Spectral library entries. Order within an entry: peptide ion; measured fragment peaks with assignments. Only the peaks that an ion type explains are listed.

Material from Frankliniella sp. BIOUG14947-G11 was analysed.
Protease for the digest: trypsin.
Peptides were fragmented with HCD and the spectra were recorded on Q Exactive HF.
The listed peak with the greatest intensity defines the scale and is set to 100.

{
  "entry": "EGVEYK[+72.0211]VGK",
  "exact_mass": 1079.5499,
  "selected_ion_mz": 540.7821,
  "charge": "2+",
  "masses": [129.102, 130.086, 136.076, 169.061, 204.135, 303.201, 397.171, 503.320, 666.382, 777.413, 795.426],
  "heights": [66.0, 36.0, 50.4, 36.4, 100.0, 67.6, 58.0, 52.8, 91.6, 55.3, 88.0],
  "ion": ["y1-H2O", "y1-NH3", "Y immonium", "b2-H2O", "y2", "y3", "b4-H2O", "y4", "y5", "y6-H2O", "y6"]
}
Confidence: 0.90

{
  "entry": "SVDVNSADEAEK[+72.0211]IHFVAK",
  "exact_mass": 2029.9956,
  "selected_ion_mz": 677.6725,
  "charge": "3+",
  "masses": [129.102, 130.087, 147.113, 159.113, 187.107, 202.082, 215.102, 218.150, 273.118, 302.134, 317.218, 329.145, 388.145, 416.177, 457.775, 464.286, 557.816, 601.345, 679.850, 714.428, 715.368, 758.885, 806.900, 807.394, 815.906, 865.435, 914.449, 914.542, 922.952, 1043.590, 1114.626, 1225.647, 1243.661, 1358.690, 1429.726, 1516.754],
  "heights": [4.3, 4.4, 10.6, 100.0, 52.9, 7.0, 9.2, 11.6, 2.7, 36.8, 7.1, 4.6, 4.6, 2.8, 2.4, 9.1, 2.4, 13.0, 4.1, 10.1, 7.4, 11.8, 4.1, 5.0, 22.0, 4.1, 3.8, 7.8, 22.0, 13.3, 14.9, 3.1, 6.6, 13.1, 4.4, 4.2],
  "ion": ["y1-H2O", "y1-NH3", "y1", "y3(2+)", "b2", "int NS", "int VD", "y2", "int NSA", "b3", "y3", "int DVN", "int NSAD", "int DVNS", "y7(2+)", "y4", "y9(2+)", "y5", "y11(2+)", "y6", "y12(2+)", "y13(2+)", "y14-H2O(2+)", "y14-NH3(2+)", "y14(2+)", "y15(2+)", "y16-NH3(2+)", "y7", "y16(2+)", "y8", "y9", "y10-H2O", "y10", "y11", "y12", "y13"]
}
Confidence: 0.90